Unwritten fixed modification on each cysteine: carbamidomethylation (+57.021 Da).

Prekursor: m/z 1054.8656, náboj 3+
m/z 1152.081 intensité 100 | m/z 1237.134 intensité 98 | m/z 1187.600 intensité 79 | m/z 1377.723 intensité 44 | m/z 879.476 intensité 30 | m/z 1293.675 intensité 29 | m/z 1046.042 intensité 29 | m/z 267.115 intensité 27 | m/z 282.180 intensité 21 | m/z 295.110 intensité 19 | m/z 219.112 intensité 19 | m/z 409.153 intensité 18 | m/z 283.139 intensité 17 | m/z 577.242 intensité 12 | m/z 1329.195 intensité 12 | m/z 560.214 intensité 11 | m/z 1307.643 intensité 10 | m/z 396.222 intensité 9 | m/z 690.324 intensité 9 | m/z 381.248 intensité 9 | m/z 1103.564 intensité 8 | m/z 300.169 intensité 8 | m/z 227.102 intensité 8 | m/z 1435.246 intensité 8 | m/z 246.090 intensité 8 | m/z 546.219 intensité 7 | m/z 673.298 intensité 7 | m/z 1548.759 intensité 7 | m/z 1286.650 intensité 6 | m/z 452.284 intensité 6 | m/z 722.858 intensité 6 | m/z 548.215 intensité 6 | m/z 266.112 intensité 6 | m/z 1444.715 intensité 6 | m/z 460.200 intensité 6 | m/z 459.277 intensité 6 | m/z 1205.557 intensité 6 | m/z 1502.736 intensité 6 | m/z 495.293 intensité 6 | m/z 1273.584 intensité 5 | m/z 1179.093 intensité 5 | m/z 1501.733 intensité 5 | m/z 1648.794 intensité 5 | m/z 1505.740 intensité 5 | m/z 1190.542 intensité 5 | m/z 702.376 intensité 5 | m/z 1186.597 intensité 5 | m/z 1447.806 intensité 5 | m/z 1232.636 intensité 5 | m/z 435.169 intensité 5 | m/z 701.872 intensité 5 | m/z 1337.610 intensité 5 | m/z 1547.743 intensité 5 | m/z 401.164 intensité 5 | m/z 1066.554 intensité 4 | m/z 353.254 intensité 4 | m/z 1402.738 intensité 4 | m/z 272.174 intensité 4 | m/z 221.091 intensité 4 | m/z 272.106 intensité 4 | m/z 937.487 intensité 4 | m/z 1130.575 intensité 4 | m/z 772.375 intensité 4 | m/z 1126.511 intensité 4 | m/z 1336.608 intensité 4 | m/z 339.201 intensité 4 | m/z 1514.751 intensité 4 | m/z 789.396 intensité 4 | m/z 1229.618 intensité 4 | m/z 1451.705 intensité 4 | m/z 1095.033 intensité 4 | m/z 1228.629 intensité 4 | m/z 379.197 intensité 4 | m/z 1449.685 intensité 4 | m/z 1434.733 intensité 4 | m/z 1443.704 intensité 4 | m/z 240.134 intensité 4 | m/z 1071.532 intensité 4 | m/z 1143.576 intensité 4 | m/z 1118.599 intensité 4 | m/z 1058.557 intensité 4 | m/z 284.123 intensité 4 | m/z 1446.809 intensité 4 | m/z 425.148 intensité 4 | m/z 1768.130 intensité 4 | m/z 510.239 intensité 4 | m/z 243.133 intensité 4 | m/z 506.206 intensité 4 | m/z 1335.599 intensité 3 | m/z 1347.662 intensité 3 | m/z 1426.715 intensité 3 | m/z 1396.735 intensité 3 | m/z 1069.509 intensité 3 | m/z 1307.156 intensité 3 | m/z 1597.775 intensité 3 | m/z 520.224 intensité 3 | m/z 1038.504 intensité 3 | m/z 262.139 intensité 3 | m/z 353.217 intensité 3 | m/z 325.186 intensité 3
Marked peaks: y_3 +QRR 459.277, y_13 1402.738, y_13++ 701.872, y_16++ +IIE 879.476, y_19++ +AFD 1046.042, y_20++ +D 1103.564, y_21++ +P 1152.081, y_22++ +A 1187.600, y_23++ +V 1237.134, y_24++ +I 1293.675, y_25++ +A 1329.195, y_26++ +P 1377.723, y_27++ +N 1434.733, b_2 +YM 295.110, b_3 +N 409.153, b_4 +P 506.206, b_5 +A 577.242, b_6 +I 690.324, b_7 +V 789.396, y_12-NH3 1286.650, y_14-NH3 1514.751, y_20-NH3++ 1095.033, y_21-NH3++ 1143.576, y_22-NH3++ 1179.093, y_23-NH3++ 1228.629, b_5-NH3 560.214, b_6-NH3 673.298, b_7-NH3 772.375, b_11-NH3 1126.511, b_12-NH3 1273.584, a_2 267.115, int AF 219.112, int IE 243.133, int MN 246.090, int PAI 282.180, int NPA 283.139, int APD 284.123, int PAIV 381.248, int NPAI 396.222, int PAIVA 452.284, int TTEQ 460.200, int PDAFD 546.219, y_13++ isotope 702.376, y_27++ isotope 1435.246
Ranked matches:
* YMNPAIVAPDAFDIIEVSAGGQLTTEQRR	very likely
Mods: none
Theoretical neutral mass: 3161.5815 Da
Error: -2.1 ppm
Backbone bonds with an ion: 12 of 28
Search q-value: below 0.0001
Protein match: IQ motif containing GTPase activating protein 1 (IQGAP1, A0A671W2W0)
Protein positions: 1273-1301
Taxon: Sparus aurata

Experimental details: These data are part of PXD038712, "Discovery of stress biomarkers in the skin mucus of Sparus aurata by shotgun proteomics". Biological source: Sparus aurata. Conditions of this sample: material: skin mucus; treatment: hypoxia. Proteins were cut into peptides with trypsin. Measurements were performed with Q Exactive as the instrument.